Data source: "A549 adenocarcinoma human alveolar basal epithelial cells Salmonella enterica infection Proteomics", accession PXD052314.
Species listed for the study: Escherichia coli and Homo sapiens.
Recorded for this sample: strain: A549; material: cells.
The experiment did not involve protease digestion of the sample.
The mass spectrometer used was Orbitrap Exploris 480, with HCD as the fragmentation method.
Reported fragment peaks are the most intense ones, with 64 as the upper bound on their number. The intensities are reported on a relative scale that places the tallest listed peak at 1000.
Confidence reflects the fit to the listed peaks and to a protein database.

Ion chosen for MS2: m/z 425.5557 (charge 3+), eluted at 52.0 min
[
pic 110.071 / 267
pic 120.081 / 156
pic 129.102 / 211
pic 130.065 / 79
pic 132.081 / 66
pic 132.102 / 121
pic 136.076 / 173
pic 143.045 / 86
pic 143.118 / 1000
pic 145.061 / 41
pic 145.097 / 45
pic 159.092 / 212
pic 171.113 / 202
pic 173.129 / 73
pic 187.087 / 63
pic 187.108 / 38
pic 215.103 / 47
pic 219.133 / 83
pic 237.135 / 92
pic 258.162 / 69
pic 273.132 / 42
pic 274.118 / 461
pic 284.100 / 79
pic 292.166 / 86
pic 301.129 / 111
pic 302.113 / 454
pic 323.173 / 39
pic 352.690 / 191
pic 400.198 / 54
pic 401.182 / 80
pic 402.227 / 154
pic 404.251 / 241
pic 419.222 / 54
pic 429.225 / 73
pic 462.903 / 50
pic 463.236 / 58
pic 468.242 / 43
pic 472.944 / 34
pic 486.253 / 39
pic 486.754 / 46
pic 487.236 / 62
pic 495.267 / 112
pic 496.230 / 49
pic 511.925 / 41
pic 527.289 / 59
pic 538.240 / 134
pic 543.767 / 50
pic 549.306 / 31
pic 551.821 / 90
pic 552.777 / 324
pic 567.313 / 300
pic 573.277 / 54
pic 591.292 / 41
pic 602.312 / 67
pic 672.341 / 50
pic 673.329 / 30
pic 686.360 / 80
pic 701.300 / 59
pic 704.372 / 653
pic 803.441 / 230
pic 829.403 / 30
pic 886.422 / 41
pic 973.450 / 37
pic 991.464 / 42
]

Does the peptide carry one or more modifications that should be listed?
Nope.

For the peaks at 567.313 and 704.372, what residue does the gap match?
For a gap of 137.059, the match is histidine (H), with residue mass 137.059.

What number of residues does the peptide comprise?
Residue count: 11.

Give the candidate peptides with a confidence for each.
AVDWVHYKGSL - 0.99

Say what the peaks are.
110.071 [immonium H]; 132.102 [y1+]; 136.076 [immonium Y]; 143.118 [a2+]; 145.061 [GS internal]; 159.092 [immonium W]; 171.113 [b2+]; 187.108 [VD-CO internal]; 215.103 [VD internal]; 219.133 [y2+]; 237.135 [VH internal]; 274.118 [DW-CO internal]; 292.166 [YK internal]; 301.129 [HY internal]; 302.113 [DW internal]; 352.690 [y6++]; 400.198 [VHY internal]; 401.182 [VDW internal]; 402.227 [y7++]; 404.251 [y4+]; 429.225 [HYK internal]; 486.253 [y8-H2O++]; 486.754 [y8-NH3++]; 495.267 [y8++]; 538.240 [DWVH internal]; 543.767 [y9-H2O++]; 549.306 [y5-H2O+]; 552.777 [y9++]; 567.313 [y5+]; 602.312 [y10++]; 686.360 [y6-H2O+]; 704.372 [y6+]; 803.441 [y7+]

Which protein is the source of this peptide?
Cytosolic purine 5'-nucleotidase (NT5C2, P49902, Homo sapiens), residues 204 to 214.

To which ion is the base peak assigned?
The ion at m/z 143.118 is a2+, corresponding to the first 2 residues (AV), charge 1+, minus CO.